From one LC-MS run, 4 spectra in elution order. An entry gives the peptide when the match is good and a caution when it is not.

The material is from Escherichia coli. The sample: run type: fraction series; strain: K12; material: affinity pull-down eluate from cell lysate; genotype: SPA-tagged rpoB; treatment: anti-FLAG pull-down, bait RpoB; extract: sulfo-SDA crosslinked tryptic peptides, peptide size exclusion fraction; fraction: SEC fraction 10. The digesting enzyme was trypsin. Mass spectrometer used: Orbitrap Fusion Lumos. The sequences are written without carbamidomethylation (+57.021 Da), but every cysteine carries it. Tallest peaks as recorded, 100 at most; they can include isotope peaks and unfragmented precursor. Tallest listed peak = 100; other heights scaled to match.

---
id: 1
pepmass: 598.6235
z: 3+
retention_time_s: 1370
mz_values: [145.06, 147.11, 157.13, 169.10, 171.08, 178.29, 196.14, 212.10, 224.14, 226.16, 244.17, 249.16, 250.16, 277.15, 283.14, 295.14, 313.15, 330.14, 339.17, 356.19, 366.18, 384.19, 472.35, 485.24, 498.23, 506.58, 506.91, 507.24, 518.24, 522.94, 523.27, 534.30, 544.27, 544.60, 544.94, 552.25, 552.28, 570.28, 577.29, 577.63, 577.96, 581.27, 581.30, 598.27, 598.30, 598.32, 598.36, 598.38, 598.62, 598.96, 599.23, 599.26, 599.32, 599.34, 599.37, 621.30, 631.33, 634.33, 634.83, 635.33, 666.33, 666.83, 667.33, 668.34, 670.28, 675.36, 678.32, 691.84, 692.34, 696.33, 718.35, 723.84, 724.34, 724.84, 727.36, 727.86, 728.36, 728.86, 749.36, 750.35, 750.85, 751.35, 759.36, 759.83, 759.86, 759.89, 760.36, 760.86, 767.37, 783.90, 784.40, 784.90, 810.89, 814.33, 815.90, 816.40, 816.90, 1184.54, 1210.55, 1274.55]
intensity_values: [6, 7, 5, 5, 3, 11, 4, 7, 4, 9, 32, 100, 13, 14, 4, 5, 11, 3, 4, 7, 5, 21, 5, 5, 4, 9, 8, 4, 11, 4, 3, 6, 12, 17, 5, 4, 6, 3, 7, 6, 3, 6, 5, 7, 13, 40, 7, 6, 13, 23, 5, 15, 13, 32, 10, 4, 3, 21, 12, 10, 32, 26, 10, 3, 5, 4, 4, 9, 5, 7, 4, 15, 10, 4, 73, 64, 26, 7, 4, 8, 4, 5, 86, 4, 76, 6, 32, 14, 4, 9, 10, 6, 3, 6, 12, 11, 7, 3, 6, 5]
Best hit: no reliable match

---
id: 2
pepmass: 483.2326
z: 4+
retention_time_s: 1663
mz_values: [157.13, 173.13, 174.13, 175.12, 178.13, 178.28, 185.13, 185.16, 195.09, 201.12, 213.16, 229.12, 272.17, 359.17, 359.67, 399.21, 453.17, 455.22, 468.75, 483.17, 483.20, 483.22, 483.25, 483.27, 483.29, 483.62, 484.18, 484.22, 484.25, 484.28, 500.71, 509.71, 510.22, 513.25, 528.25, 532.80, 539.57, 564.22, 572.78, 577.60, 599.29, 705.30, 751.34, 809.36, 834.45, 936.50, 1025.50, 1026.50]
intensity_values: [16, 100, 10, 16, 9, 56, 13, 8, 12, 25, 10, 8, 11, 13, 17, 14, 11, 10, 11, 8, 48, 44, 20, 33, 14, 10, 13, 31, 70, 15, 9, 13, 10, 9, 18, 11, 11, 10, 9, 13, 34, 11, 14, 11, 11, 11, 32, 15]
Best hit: unidentified

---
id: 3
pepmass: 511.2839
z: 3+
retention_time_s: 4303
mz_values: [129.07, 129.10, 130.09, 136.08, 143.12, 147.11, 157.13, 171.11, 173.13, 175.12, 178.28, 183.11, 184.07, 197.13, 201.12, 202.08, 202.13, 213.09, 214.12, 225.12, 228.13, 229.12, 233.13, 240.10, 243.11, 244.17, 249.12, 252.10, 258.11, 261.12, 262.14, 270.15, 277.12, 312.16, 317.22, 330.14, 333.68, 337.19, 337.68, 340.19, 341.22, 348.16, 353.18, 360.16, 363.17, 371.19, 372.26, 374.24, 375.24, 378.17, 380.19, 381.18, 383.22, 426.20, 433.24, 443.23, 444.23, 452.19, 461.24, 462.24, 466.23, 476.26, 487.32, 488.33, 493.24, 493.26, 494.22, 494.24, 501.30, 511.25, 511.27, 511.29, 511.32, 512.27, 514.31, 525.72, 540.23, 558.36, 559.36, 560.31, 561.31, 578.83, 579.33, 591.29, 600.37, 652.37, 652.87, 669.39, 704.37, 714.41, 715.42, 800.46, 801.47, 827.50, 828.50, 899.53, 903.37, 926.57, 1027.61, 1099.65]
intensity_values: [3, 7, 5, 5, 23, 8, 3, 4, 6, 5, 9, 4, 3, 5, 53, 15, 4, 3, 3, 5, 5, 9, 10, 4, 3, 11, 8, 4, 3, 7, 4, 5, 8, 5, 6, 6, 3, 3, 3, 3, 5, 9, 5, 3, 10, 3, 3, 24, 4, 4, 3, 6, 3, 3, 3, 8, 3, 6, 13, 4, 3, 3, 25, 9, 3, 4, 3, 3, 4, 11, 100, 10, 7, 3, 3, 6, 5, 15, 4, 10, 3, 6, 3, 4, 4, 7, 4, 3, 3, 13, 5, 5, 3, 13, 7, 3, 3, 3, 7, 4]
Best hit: unidentified

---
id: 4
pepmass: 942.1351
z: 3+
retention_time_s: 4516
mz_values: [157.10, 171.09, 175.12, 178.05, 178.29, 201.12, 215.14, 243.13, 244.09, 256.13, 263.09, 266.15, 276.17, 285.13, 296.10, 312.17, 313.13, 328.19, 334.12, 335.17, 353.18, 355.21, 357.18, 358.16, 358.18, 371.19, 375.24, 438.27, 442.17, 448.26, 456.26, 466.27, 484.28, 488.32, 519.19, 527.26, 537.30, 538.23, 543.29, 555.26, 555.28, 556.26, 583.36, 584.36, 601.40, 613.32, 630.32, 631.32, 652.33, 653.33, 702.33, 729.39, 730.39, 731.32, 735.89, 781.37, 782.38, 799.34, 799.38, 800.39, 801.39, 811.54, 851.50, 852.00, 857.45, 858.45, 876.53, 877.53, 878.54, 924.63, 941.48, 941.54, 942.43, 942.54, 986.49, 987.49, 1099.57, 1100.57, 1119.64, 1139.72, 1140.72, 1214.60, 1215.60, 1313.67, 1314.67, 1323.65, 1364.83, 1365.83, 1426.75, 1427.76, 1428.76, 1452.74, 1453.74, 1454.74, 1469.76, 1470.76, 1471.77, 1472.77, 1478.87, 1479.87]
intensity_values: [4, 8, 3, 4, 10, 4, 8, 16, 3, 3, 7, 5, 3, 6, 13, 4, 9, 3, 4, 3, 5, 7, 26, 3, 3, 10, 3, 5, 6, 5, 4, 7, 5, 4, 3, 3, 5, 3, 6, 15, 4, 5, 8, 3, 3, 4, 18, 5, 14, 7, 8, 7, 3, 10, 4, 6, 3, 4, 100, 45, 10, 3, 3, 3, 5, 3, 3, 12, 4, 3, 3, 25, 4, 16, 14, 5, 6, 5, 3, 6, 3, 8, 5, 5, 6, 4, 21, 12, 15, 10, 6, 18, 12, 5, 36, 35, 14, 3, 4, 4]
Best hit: no reliable match